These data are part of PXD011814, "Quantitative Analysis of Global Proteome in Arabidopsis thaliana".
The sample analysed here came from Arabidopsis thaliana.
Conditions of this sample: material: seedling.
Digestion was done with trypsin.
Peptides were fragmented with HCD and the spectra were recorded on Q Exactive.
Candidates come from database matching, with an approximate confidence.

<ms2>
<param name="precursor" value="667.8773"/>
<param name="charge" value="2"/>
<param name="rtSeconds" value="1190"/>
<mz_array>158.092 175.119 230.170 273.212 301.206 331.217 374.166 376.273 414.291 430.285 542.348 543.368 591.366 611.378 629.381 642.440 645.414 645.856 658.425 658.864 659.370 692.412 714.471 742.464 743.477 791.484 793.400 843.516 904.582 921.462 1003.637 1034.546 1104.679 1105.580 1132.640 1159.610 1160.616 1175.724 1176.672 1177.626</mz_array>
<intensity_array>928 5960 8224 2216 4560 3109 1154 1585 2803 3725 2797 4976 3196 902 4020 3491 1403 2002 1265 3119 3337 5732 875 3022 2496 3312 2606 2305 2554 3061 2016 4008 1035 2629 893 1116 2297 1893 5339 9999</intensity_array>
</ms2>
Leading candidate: [TMT6plex]-ALQSLTTSER
Match probability: 99%
Calculated monoisotopic mass: 1333.7404 Da; Matched intensity: 45%; Bonds covered: 7 of 9; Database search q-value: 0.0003; Observed mass: 1333.740 Da; Stretches of unproven order: T7-E9
What each peak is: 158.092 y1-17 | 175.119 y1 | 230.170 intact tag | 273.212 a1 | 301.206 b1 | 374.166 y3-17 | 414.291 b2 | 542.348 b3 | 629.381 b4 | 658.864 prec-18(2+) | 659.370 prec-18(2+) isotope | 714.471 a5 | 742.464 b5 | 793.400 y7 | 843.516 b6 | 921.462 y8 | 1034.546 y9
Likely also present: [TMT6plex]-TVLVTGGTK[TMT6plex] (2+, m/z 667.43): 376.273 y1 | 430.285 b2 | 543.368 b3 | 591.366 y4 | 642.440 b4 | 692.412 y5 | 791.484 y6 | 1003.637 y8